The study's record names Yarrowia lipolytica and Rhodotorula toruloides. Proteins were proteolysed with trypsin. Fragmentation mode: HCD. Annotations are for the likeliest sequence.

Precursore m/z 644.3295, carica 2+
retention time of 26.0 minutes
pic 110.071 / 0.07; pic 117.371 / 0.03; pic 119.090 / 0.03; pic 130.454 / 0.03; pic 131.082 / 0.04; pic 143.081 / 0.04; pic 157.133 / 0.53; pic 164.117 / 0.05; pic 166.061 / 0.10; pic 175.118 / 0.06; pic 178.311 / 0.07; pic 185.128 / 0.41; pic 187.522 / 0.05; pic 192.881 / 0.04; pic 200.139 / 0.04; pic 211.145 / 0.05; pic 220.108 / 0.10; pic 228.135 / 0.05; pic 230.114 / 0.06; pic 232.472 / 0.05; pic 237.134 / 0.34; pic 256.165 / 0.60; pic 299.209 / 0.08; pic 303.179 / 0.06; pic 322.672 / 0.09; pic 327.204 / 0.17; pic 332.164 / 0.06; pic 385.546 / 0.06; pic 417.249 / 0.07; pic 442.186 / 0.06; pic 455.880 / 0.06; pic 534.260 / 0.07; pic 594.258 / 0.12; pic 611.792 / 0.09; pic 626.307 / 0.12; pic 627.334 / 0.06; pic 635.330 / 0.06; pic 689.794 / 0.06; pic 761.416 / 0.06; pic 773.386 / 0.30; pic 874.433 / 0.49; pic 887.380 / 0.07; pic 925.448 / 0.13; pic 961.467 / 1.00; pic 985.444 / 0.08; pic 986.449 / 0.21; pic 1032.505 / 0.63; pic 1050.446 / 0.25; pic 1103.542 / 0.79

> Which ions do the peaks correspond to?
175.118 is y1+, 322.672 is y6++, 773.386 is y7+, 874.433 is y8+, 961.467 is y9+, 1032.505 is y10+, 1103.542 is y11+, 185.128 is b2+, 256.165 is b3+, 327.204 is b4+, 626.307 is b7-H2O+, 157.133 is a2+, 299.209 is a4+, 635.330 is parent-H2O++, 143.081 is int(AA), 230.114 is int(AAS)

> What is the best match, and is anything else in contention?
AIAASTEPETAAR, 0.99